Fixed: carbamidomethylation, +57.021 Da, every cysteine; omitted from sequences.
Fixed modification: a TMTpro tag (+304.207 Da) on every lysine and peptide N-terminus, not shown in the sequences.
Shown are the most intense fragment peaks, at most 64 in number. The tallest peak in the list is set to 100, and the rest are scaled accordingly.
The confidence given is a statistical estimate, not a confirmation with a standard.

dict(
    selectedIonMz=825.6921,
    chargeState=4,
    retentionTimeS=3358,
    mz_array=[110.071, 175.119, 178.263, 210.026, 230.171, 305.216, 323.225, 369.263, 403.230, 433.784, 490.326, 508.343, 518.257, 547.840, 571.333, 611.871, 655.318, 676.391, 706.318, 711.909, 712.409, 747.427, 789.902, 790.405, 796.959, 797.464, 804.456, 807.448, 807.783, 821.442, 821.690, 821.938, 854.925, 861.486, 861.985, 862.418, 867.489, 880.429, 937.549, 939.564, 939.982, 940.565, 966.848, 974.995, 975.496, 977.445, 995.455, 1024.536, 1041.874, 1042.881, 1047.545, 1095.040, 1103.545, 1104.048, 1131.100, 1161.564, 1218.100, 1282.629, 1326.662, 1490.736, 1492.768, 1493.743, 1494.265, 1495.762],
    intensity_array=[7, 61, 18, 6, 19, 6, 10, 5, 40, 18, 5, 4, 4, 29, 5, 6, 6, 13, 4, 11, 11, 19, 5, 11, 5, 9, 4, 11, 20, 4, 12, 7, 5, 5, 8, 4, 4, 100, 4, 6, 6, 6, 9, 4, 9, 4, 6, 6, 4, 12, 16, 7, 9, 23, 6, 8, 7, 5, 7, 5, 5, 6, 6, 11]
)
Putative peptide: KEIDQEAAVEVSQLRDPQHDLDR, probability 0.99
Chemical formula: C128[13C]14H233N37[15N]4O48
Precursor error: -0.3 ppm
Backbone bonds with an ion: 16 of 22
Residues the ladder does not order: V11-R15, P17-Q18, L21-D22
What each peak is:
mz,ion
175.12,y1
403.23,y3
518.26,y4
655.32,y5
880.43,y7
995.46,y8
789.90,y13^2
975.00,y17^2
1103.55,y19^2
369.26,b1^2
433.78,b2^2
490.33,b3^2
547.84,b4^2
611.87,b5^2
676.39,b6^2
711.91,b7^2
747.43,b8^2
796.96,b9^2
861.49,b10^2
807.45,b16^3
862.42,y7-H2O
977.45,y8-H2O
1095.04,y19-NH3^2
821.44,precursor-NH3^4
706.32,int. PQHDLD
110.07,imm. H
305.22,tag ion
712.41,b7^2 isotope
807.78,b16^3 isotope
821.69,precursor-NH3^4 isotope
821.94,precursor-NH3^4 2nd isotope
861.99,b10^2 isotope
975.50,y17^2 isotope
1104.05,y19^2 isotope

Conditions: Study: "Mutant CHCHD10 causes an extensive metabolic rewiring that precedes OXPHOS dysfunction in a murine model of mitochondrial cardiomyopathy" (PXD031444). Derived from Mus musculus. Conditions of this sample: material: heart. Proteins were proteolysed with trypsin. Fragmentation was carried out by HCD, with Orbitrap Fusion Lumos as the instrument.